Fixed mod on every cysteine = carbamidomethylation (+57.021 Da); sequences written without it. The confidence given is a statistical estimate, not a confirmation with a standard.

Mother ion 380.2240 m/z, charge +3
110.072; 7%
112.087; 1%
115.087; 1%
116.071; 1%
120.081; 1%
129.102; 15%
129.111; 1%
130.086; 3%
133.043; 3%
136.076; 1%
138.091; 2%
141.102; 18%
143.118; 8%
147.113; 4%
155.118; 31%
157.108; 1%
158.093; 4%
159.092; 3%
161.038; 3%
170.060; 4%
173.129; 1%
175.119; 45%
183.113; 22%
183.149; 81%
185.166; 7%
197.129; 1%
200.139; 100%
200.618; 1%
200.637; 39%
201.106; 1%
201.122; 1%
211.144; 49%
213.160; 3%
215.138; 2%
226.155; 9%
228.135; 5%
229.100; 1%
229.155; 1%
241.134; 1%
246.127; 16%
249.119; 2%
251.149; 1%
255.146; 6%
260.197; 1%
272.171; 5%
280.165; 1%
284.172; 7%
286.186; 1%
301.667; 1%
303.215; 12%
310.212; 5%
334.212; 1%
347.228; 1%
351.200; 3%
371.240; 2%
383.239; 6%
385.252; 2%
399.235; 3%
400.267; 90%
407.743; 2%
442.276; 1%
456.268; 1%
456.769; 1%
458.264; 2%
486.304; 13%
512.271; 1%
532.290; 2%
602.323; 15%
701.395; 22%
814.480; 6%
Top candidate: NIPLVSDPKR, probability 0.99
Modifications: none | Chemical formula: C50H87N15O15 | Precursor mass error: -0.4 ppm | Intensity explained: 71% | Bond coverage: 7 of 9 | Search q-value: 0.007 | Cleavage: one end was not made by the enzyme | Residues whose order the peaks leave open: N1-I2, S6-D7
Matched peaks:
112.087	imm R-NH3
157.108	y1-H2O
158.093	y1-NH3
175.119	y1
183.149	int. IP-CO
185.166	int. LV-CO
200.139	a2
200.637	y3^2+
211.144	int. IP
213.160	int. LV
226.155	int. PK
228.135	b2
286.186	y2-NH3
301.667	y5^2+
303.215	y2
310.212	int. PLV
351.200	y6^2+
383.239	y3-NH3
400.267	y3
407.743	y7^2+
456.268	y8^2+
456.769	y8^2+ isotope
512.271	int. PLVSD
602.323	y5
701.395	y6
814.480	y7

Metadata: Species sampled: Homo sapiens. Experimental condition: strain: HEK293T; material: cells; genotype: control shRNA; extract: anti-FLAG immunoprecipitation. Digestion was done with trypsin. Tandem mass spectra were obtained on Q Exactive by means of HCD fragmentation.